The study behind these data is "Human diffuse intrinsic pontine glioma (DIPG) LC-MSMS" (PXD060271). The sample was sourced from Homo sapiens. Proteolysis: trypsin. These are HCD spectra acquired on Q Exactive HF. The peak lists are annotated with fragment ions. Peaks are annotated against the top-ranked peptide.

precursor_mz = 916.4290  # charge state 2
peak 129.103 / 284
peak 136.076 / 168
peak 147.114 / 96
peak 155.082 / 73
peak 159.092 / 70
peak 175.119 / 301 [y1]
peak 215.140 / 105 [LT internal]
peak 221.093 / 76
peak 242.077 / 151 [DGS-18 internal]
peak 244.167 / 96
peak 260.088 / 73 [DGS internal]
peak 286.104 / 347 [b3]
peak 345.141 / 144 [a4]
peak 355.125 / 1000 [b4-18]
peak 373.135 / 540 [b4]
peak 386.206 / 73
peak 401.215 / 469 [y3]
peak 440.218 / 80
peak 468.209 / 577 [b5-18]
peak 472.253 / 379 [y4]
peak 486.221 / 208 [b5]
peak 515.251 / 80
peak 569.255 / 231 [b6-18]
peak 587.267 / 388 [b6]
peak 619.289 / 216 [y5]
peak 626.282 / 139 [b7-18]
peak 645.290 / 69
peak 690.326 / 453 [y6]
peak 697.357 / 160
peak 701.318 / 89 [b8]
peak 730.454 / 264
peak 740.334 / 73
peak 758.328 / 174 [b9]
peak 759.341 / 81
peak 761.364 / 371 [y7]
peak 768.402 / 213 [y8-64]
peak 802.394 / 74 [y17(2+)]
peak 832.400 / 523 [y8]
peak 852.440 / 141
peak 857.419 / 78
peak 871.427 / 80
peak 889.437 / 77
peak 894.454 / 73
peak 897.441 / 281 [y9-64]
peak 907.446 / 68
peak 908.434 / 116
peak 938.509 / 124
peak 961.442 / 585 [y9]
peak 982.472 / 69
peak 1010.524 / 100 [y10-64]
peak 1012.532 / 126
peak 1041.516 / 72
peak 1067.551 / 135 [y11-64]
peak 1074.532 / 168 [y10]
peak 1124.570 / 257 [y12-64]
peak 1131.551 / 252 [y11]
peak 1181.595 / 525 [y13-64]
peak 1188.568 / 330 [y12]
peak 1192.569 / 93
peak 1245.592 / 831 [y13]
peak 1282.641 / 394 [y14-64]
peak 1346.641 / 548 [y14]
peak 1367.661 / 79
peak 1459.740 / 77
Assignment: [Acetyl]-ADGSLTGGGLEAAAM[Oxidation]APER [0.99]
Molecular formula: C74H122N22O30S; Theoretical neutral mass: 1830.8418 Da; Error: +0.9 ppm; Bonds covered: 16 of 18; Protein match: SHC SH2 domain-binding protein 1 (SHCBP1, Q8NEM2); Species: Homo sapiens; Precursor neutral mass: 1830.843 Da; Order not fixed by the main ion series: A1-D2, P17-E18